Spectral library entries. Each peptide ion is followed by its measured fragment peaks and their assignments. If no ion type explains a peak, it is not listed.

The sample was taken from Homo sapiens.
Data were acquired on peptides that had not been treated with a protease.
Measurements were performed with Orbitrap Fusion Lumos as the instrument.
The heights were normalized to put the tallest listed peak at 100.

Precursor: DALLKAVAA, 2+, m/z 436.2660
143.118 3 int(AV-CO)
159.076 100 a2
161.092 51 y2
171.113 7 int(AV)
187.071 69 b2
199.180 8 int(LL-CO)
227.175 4 int(LL)
242.149 4 y3-H2O
242.186 18 int(LK)
260.160 2 y3
272.160 5 a3
299.207 14 int(KAV)
300.155 56 b3
313.222 9 int(LKA)
331.196 3 y4
355.270 5 int(LLK)
370.244 31 int(KAVA)
412.290 19 int(LKAV)
413.238 22 b4
426.306 23 int(ALLK)
459.291 55 y5
541.333 8 b5
572.375 91 y6
584.376 3 a6
594.360 17 b6-H2O
612.370 71 b6
685.459 48 y7
693.429 4 b7-H2O
711.438 57 b7
782.475 13 b8
Probability: 99%

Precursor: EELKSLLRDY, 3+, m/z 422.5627
136.076 6 imm(Y)
173.128 6 int(SL-CO)
182.081 2 y1
201.123 3 int(SL)
231.097 3 a2
241.081 5 b2-H2O
242.186 8 int(LK)
270.192 2 int(LR)
283.649 2 y4(2+)
297.107 2 y2
329.217 2 int(LKS)
354.165 2 b3-H2O
385.218 3 int(LRD)
436.182 4 y3-NH3
453.208 34 y3
482.260 8 b4-H2O
566.292 100 y4
569.291 32 b5-H2O
679.377 15 y5
682.375 7 b6-H2O
748.397 3 y6-H2O
766.408 40 y6
877.474 6 y7-NH3
894.502 20 y7
989.574 2 y8-H2O
1007.583 5 y8
1066.588 6 b9-H2O
1118.617 5 y9-H2O
Probability: 99%

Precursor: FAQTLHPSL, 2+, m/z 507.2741
101.071 9 imm(Q)
110.071 11 imm(H)
120.081 100 imm(F)
132.102 14 y1
185.091 8 int(PS)
191.118 58 a2
200.103 4 int(AQ)
219.112 31 b2
219.134 6 y2
235.119 7 int(HP)
251.150 5 int(LH)
316.186 30 y3
347.171 5 b3
352.197 23 int(TLH)
424.734 2 y8-H2O(2+)
435.234 29 y4-H2O
453.244 18 y4
480.256 19 int(QTLH)
566.331 6 y5
667.378 29 y6
777.423 31 y7-H2O
778.410 41 y7-NH3
795.432 58 y7
866.470 40 y8
Probability: 99%